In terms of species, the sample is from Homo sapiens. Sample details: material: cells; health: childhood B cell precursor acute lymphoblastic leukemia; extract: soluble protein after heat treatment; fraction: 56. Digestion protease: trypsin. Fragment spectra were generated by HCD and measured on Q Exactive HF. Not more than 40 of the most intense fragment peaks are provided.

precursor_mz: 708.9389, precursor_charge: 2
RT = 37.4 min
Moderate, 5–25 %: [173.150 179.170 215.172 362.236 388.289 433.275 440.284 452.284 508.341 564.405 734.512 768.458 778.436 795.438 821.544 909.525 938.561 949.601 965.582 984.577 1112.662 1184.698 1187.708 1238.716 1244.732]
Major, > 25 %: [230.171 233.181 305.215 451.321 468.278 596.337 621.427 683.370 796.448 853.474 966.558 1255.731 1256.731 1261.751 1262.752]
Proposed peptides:
1. [TMTpro]-YQSLGIK[TMTpro], probability 99%
Matched intensity: 46%
Bond coverage: 6 of 6
From protein: E3 ubiquitin-protein ligase MYCBP2 (MYCBP2, O75592)
Location: 556-562
Precursor neutral mass: 1415.863 Da
Residues whose order the peaks leave open: none
Fragment assignments: 451.321 -> y1; 564.405 -> y2; 621.427 -> y3; 734.512 -> y4; 821.544 -> y5; 949.601 -> y6; 468.278 -> b1; 596.337 -> b2; 683.370 -> b3; 796.448 -> b4; 853.474 -> b5; 966.558 -> b6; 778.436 -> b4-H2O; 440.284 -> a1; 768.458 -> a4; 938.561 -> a6; 305.215 -> tag ion